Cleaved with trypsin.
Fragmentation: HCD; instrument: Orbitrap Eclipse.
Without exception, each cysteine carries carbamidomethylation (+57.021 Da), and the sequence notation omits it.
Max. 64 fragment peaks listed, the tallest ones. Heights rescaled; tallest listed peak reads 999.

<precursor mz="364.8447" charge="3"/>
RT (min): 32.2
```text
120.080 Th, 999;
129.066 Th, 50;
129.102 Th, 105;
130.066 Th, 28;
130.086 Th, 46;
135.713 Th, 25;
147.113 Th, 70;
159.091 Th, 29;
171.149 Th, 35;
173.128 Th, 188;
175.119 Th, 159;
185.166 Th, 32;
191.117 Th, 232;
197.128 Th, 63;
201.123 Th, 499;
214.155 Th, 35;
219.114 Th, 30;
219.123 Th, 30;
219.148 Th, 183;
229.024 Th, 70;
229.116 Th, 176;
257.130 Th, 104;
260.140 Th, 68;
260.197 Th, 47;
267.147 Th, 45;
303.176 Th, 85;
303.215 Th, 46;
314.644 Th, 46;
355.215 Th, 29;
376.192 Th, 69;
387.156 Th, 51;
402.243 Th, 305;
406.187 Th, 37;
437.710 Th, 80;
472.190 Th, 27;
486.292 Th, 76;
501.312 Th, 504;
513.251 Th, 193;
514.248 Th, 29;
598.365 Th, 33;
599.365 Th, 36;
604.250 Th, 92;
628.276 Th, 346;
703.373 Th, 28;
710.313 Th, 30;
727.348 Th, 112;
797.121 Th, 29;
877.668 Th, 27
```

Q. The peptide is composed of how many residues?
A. Residues: 9.

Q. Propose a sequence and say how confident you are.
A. {"AFFVDHNSR": "confident"}

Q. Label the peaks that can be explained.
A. {"120.08": "immonium F", "175.12": "y1", "191.12": "a2", "219.11": "b2", "257.13": "y4++", "314.64": "y5++", "376.19": "y3", "437.71": "y7++", "513.25": "y4", "628.28": "y5", "710.31": "y6-NH3", "727.35": "y6"}

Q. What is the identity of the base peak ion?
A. Peak at m/z 120.080, assigned immonium F: the immonium ion of phenylalanine.

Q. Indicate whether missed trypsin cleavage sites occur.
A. None were missed.

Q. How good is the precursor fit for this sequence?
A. That is an error of -2.3 ppm, since the calculated m/z is 364.8456.